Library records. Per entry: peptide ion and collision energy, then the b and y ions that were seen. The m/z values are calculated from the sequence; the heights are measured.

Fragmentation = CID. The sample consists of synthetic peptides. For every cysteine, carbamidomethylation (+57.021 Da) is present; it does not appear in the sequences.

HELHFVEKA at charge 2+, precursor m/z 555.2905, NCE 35
• 218.150 [7] (y2+)
• 259.130 [3] (b4++)
• 267.109 [15] (b2+)
• 332.664 [5] (b5++)
• 347.193 [6] (y3+)
• 365.698 [2] (y6++)
• 380.193 [4] (b3+)
• 382.198 [5] (b6++)
• 422.240 [2] (y7++)
• 446.261 [24] (y4+)
• 486.761 [8] (y8++)
• 510.767 [100] (b8++)
• 517.252 [9] (b4+)
• 593.329 [7] (y5+)
• 664.320 [9] (b5+)
• 730.388 [9] (y6+)
• 763.389 [25] (b6+)
• 843.472 [18] (y7+)
• 892.431 [34] (b7+)
• 972.515 [7] (y8+)

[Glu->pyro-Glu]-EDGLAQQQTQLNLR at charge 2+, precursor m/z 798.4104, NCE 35
• 284.088 [2] (b3+)
• 288.203 [26] (y2+)
• 397.172 [46] (b4+)
• 402.246 [66] (y3+)
• 436.751 [1] (y7++)
• 468.209 [82] (b5+)
• 500.780 [8] (y8++)
• 515.330 [100] (y4+)
• 564.810 [32] (y9++)
• 596.267 [41] (b6+)
• 600.328 [57] (y10++)
• 643.389 [47] (y5+)
• 656.870 [3] (y11++)
• 685.381 [26] (y12++)
• 724.326 [44] (b7+)
• 742.894 [9] (y13++)
• 744.436 [86] (y6+)
• 852.385 [45] (b8+)
• 872.495 [58] (y7+)
• 953.432 [41] (b9+)
• 1000.553 [99] (y8+)
• 1081.491 [27] (b10+)
• 1128.612 [49] (y9+)
• 1194.575 [63] (b11+)
• 1199.649 [7] (y10+)
• 1308.618 [15] (b12+)
• 1421.702 [24] (b13+)

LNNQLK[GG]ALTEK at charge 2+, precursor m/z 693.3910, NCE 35
• 228.134 [9] (b2+)
• 276.155 [10] (y2+)
• 342.177 [10] (b3+)
• 377.203 [64] (y3+)
• 402.235 [3] (y6++)
• 413.233 [3] (b6++)
• 458.777 [5] (y7++)
• 470.236 [20] (b4+)
• 490.287 [37] (y4+)
• 505.293 [4] (b8++)
• 522.806 [12] (y8++)
• 555.817 [9] (b9++)
• 561.324 [100] (y5+)
• 579.828 [86] (y9++)
• 583.320 [26] (b5+)
• 620.338 [16] (b10++)
• 636.849 [68] (y10++)
• 803.462 [92] (y6+)
• 825.458 [41] (b6+)
• 896.495 [23] (b7+)
• 916.546 [75] (y7+)
• 1009.579 [42] (b8+)
• 1044.605 [29] (y8+)
• 1110.627 [13] (b9+)
• 1158.648 [24] (y9+)
• 1239.669 [24] (b10+)
• 1272.691 [1] (y10+)

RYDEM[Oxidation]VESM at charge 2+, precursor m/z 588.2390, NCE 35
• 237.090 [47] (y2+)
• 366.133 [14] (y3+)
• 405.676 [6] (b6++)
• 435.199 [3] (b3+)
• 465.201 [8] (y4+)
• 470.197 [18] (b7++)
• 513.714 [60] (b8++)
• 564.241 [6] (b4+)
• 612.237 [4] (y5+)
• 711.277 [15] (b5+)
• 810.345 [42] (b6+)
• 939.388 [100] (b7+)
• 1026.420 [32] (b8+)

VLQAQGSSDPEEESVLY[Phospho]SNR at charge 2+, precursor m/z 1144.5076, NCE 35
• 376.194 [5] (y3+)
• 412.255 [1] (b4+)
• 540.314 [5] (b5+)
• 597.336 [4] (b6+)
• 619.224 [25] (y4+)
• 684.367 [4] (b7+)
• 732.308 [51] (y5+)
• 771.400 [4] (b8+)
• 802.827 [1] (y13++)
• 831.376 [15] (y6+)
• 874.854 [3] (y15++)
• 886.427 [35] (b9+)
• 918.408 [22] (y7+)
• 938.883 [3] (y16++)
• 974.402 [14] (y17++)
• 983.479 [1] (b10+)
• 1038.431 [14] (y18++)
• 1047.451 [7] (y8+)
• 1094.973 [25] (y19++)
• 1112.522 [9] (b11+)
• 1176.493 [10] (y9+)
• 1241.564 [6] (b12+)
• 1305.536 [1] (y10+)
• 1370.607 [10] (b13+)
• 1402.589 [100] (y11+)
• 1457.639 [5] (b14+)
• 1517.616 [18] (y12+)
• 1556.708 [24] (b15+)
• 1604.648 [15] (y13+)
• 1669.792 [15] (b16+)
• 1691.680 [9] (y14+)
• 1748.701 [24] (y15+)
• 1876.760 [2] (y16+)
• 1912.821 [14] (b17+)
• 1947.797 [4] (y17+)
• 1999.853 [2] (b18+)

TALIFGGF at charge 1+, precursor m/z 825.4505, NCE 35
• 280.129 [4] (y3+)
• 286.176 [7] (b3+)
• 399.260 [9] (b4+)
• 427.198 [48] (y4+)
• 540.282 [32] (y5+)
• 546.329 [62] (b5+)
• 603.350 [33] (b6+)
• 653.366 [2] (y6+)
• 660.372 [100] (b7+)
• 724.403 [1] (y7+)

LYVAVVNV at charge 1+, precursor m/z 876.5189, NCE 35
• 277.155 [1] (b2+)
• 331.198 [3] (y3+)
• 376.223 [5] (b3+)
• 430.266 [7] (y4+)
• 447.260 [20] (b4+)
• 501.303 [17] (y5+)
• 546.329 [84] (b5+)
• 600.372 [27] (y6+)
• 645.397 [100] (b6+)
• 759.440 [40] (b7+)

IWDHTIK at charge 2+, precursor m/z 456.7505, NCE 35
• 147.113 [3] (y1+)
• 260.197 [2] (y2+)
• 300.171 [24] (b2+)
• 361.245 [5] (y3+)
• 400.208 [20] (y6++)
• 415.198 [6] (b3+)
• 498.303 [13] (y4+)
• 552.257 [2] (b4+)
• 613.330 [100] (y5+)
• 653.304 [4] (b5+)
• 766.388 [11] (b6+)
• 799.410 [38] (y6+)